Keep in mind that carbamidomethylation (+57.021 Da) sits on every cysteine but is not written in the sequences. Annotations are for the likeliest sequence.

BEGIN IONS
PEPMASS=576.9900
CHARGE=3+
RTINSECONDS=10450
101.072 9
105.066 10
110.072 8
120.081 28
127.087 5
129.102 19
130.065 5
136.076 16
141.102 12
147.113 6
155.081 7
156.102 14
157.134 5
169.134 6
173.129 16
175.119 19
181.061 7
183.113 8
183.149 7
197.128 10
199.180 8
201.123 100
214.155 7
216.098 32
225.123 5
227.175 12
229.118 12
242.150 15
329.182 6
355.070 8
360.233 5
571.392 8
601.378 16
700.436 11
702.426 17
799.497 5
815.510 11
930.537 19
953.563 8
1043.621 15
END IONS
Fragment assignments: 175.119 y1 +R; 360.233 y3 +GK; 601.378 y6 +GAL; 702.426 y7 +T; 815.510 y8 +L; 930.537 y9 +D; 1043.621 y10 +I; 229.118 b2 +DI; 201.123 a2; 242.150 internal-GAL; 101.072 imm Q
First choice: DISQ[Deamidated]LQIDLTGALGKR
Conf.: 40%
Competing matches: DISQLQ[Deamidated]IDLTGALGKR (35%); DISQLQIDLTGALGKR selected as M+1 (20%)
Protein: Tetratricopeptide repeat protein 27 (TTC27, Q6P3X3); Protein's organism: Homo sapiens; Precursor neutral mass: 1727.948 Da

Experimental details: Source organism: Homo sapiens. Sample conditions: strain: HUVEC (primary human umbilical vein endothelial cells); material: endothelial cells; extract: cytoplasmic protein fraction; treatment: untreated control; method: Q Exactive, data-dependent acquisition, label-free. Peptides were generated by digestion with trypsin. Acquired with HCD fragmentation.